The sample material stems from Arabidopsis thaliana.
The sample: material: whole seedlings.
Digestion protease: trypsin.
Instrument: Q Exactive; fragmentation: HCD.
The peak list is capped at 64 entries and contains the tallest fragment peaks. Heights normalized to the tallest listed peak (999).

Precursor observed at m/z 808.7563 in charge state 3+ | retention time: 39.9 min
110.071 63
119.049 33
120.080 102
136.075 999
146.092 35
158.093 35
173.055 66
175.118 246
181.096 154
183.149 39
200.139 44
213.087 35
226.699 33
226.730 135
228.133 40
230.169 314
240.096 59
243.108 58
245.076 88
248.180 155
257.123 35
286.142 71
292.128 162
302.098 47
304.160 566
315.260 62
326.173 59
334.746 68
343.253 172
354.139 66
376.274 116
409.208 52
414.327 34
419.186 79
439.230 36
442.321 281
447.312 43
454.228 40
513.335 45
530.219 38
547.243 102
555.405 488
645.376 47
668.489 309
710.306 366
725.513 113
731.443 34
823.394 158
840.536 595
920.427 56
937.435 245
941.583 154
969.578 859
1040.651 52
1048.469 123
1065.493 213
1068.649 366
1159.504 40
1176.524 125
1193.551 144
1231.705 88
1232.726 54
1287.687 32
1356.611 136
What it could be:
#1 (tmt)-LVLLGDEVYQQNIYQDER	99%
Formula: C105[13C]4H171N26[15N]O35; Calculated mass: 2423.2535 Da; Intensity explained: 84%; Backbone bonds with an ion: 17 of 17; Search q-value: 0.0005; Measured neutral mass: 2423.247 Da
Ion assignments: imm. Y = 136.075, y1-NH3 = 158.093, int(GD) = 173.055, y1 = 175.118, int(NI-CO) = 200.139, int(NI) = 228.133, whole tag = 230.169, int(QN) = 243.108, int(DE) = 245.076, int(QQ) = 257.123, int(LGD) = 286.142, int(YQ) = 292.128, int(GDE) = 302.098, y2 = 304.160, a1 = 315.260, b1 = 343.253, a2 = 414.327, y3 = 419.186, b2 = 442.321, y4-NH3 = 530.219, y4 = 547.243, b3 = 555.405, b4 = 668.489, y5 = 710.306, b5 = 725.513, y6 = 823.394, b6 = 840.536, y7 = 937.435, a7 = 941.583, b7 = 969.578, a8 = 1040.651, y8-NH3 = 1048.469, y8 = 1065.493, b8 = 1068.649, y9-NH3 = 1176.524, y9 = 1193.551, b9 = 1231.705, b9 M+1 = 1232.726, y10 = 1356.611